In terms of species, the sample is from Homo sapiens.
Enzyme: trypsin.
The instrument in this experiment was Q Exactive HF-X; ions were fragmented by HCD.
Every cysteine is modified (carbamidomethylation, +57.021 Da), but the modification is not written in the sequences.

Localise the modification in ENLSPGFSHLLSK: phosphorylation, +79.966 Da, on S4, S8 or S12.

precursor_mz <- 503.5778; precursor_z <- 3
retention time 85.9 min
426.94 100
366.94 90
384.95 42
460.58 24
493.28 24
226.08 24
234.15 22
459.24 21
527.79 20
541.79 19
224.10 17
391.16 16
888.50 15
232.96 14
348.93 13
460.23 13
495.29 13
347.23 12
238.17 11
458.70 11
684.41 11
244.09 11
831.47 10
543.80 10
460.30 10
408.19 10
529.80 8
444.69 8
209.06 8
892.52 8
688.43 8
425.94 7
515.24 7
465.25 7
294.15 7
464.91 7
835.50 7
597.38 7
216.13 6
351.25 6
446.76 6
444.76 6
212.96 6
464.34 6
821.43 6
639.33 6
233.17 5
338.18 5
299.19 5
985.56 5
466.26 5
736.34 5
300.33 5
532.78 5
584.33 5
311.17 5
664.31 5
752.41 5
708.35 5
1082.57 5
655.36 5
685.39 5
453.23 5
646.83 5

Checked against y9^2+ at 493.28, y6 at 684.41 and y8 at 888.50: S4 fits, no fit for S8. There is a fit between y2 at 234.15, y9^2+ at 493.28 and y8 at 888.50 and S4, and none between y2 at 234.15, y9^2+ at 493.28 and y8 at 888.50 and S12. S4 is the site: ENLS[Phospho]PGFSHLLSK.

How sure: 0.99
Fragment assignments:
234.15  y2
347.23  y3
597.38  y5
299.19  y5^2+
684.41  y6
831.47  y7
888.50  y8
444.76  y8^2+
985.56  y9
493.28  y9^2+
244.09  b2
216.13  y2-H2O
527.79  y10-H3PO4^2+
584.33  y11-H3PO4^2+
226.08  b2-H2O
338.18  internal SHL
639.33  internal PGFSHL